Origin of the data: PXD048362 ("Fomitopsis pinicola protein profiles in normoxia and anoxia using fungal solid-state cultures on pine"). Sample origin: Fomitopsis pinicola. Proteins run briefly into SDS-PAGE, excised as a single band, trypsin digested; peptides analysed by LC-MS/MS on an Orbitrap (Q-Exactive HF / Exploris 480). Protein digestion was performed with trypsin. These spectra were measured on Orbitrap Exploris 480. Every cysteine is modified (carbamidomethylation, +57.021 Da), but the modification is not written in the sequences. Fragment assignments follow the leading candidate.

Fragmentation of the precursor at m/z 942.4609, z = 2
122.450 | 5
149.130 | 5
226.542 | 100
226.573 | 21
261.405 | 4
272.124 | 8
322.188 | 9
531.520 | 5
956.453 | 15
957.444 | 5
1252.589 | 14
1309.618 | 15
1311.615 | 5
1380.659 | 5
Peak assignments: y2 (322.188) | y8 (956.453) | y12 (1252.589) | y13 (1309.618) | y14 (1380.659) | b3-H2O (272.124)
Possible peptides: {"TSTLTAGPAGAPYASTDFR": 0.90}
Mods: none | Molecular formula: C82H126N22O29 | Intensity explained: 31% | Protein: pectinesterase (FOMPIDRAFT_55277, S8DZD1) | Protein positions: 127-145 | Precursor neutral mass: 1882.907 Da | Residues the ladder does not order: T1-T5, P8-A11, P12-D17, F18-R19